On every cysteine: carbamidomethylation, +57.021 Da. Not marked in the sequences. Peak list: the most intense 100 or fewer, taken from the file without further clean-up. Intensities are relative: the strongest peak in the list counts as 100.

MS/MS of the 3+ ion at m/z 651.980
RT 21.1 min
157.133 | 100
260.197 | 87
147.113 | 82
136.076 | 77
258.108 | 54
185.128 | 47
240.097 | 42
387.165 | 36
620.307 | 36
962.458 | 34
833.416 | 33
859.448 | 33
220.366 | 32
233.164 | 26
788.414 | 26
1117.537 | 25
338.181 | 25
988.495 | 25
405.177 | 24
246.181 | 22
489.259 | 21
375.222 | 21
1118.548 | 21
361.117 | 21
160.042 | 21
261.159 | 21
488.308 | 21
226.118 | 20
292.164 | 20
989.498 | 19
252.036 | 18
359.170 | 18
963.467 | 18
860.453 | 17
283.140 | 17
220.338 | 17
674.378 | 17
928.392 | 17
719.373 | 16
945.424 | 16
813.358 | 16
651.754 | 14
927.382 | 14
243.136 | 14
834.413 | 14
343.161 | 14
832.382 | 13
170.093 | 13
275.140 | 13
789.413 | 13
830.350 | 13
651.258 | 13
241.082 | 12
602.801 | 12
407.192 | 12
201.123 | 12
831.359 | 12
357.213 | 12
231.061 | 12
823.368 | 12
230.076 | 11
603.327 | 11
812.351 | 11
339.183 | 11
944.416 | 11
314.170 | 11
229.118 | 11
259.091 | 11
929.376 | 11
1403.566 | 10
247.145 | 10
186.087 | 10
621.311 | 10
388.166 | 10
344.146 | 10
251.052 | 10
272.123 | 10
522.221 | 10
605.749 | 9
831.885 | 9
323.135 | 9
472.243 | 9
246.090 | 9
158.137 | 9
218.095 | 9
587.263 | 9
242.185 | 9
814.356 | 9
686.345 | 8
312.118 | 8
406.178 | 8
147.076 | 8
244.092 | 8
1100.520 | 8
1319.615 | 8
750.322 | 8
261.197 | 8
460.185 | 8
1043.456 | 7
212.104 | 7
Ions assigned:
* 260.197 = y2
* 147.113 = y1
* 136.076 = immonium Y
* 620.307 = y5
* 962.458 = y8
* 833.416 = y7
* 489.259 = y4
* 375.222 = y3
* 361.117 = MND internal
* 292.164 = b2
* 963.467 = y8 isotope
* 719.373 = y6
* 945.424 = y8-NH3
* 834.413 = y7 isotope
* 343.161 = LDN internal
* 832.382 = y14 2+ isotope
* 275.140 = b2-NH3
* 602.801 = y10 2+
* 407.192 = b3
* 357.213 = y3-H2O
* 823.368 = y14-NH3 2+
* 621.311 = y5 isotope
* 344.146 = DDL internal
* 522.221 = b4
* 831.885 = y14 2+
* 472.243 = y4-NH3
* 242.185 = y2-H2O
* 1319.615 = y11
* 750.322 = b6
* 460.185 = VMND internal
Suggested sequence: YKDDLDNKENVMNDIK (99%)
Explained intensity: 35%
Species: Plasmodium falciparum
Precursor neutral mass: 1952.918 Da
Residues whose order the peaks leave open: Y1-K2, N7-K8

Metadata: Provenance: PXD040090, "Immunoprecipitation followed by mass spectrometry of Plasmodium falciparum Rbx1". The material is from Plasmodium falciparum 3D7. Sample conditions: genotype: episomal PfRbx1-myc expression; treatment: Myc-Trap immunoprecipitation; extract: anti-Myc immunoprecipitate eluate. Enzyme: trypsin. The instrument in this experiment was Q Exactive HF; ions were fragmented by HCD.